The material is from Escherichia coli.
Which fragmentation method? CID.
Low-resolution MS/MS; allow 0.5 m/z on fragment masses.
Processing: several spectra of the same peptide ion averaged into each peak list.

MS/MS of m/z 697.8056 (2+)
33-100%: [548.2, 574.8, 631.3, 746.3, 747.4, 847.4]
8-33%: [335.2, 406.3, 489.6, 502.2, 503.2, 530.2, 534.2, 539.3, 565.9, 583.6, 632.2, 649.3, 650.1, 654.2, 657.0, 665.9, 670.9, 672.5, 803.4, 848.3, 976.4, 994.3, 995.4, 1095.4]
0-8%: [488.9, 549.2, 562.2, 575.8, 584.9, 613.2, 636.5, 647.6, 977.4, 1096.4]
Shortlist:
- DLATM(+15.99)TPDQAC(+57.02)R (confident)
Modified residues: oxidation on M5 and carbamidomethylation on C11
Formula: C54H91N17O22S2
Calculated monoisotopic mass: 1393.5966 Da
Intensity explained: 64%
Protein: 1-deoxy-D-xylulose 5-phosphate reductoisomerase (dxr, P45568)
Residues: 197-208
Protein's organism: Escherichia coli
Annotation: y6 at 746.3, y10-18(2+) at 574.8, y7 at 847.4, b5 at 548.2, y6 isotope at 747.4, y9-18(2+) at 539.3, b6 or y5 at 649.3, y8 at 994.3, y7 isotope at 848.3, b5-18 at 530.2, y8 isotope at 995.4, y4 at 534.2, y8-18 at 976.4, y3 at 406.3, y2 at 335.2, y9 at 1095.4, y8-18(2+) at 488.9, y9 isotope at 1096.4, b5 isotope at 549.2